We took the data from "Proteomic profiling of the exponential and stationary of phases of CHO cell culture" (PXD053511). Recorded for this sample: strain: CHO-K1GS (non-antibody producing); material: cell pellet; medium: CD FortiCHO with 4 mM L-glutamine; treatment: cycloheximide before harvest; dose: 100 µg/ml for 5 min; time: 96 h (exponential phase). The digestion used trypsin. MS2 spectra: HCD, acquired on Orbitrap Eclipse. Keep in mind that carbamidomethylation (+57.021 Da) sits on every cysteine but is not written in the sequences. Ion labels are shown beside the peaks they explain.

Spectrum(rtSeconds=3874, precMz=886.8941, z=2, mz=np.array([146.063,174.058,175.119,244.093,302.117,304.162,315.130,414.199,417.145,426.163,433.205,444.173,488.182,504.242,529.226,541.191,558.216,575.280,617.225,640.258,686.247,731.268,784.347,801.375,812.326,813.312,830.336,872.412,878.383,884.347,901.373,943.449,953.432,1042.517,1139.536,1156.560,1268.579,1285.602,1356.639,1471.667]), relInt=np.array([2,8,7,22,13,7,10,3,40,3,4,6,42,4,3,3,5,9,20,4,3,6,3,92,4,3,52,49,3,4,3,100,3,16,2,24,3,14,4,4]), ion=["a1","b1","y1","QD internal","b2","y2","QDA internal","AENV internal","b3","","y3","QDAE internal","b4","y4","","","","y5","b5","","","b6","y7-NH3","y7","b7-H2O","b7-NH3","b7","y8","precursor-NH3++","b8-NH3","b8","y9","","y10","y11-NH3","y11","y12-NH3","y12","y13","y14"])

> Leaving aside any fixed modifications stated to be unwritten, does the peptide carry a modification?
Yes. Mods: acetylation on the N-terminus.

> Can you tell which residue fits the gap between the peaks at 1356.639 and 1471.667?
The interval measures 115.028 and matches aspartate (D), residue mass 115.027.

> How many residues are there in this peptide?
16 residues long.

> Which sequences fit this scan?
- (ac)-MQDAENVAAPEAAEER (confident)

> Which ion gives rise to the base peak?
The peak at m/z 943.449 is assigned to y9, which represents the last 9 residues (AAPEAAEER), charge 1+.

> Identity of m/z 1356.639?
Assignment for m/z 1356.639: y13, i.e. the last 13 residues (AENVAAPEAAEER), charge 1+.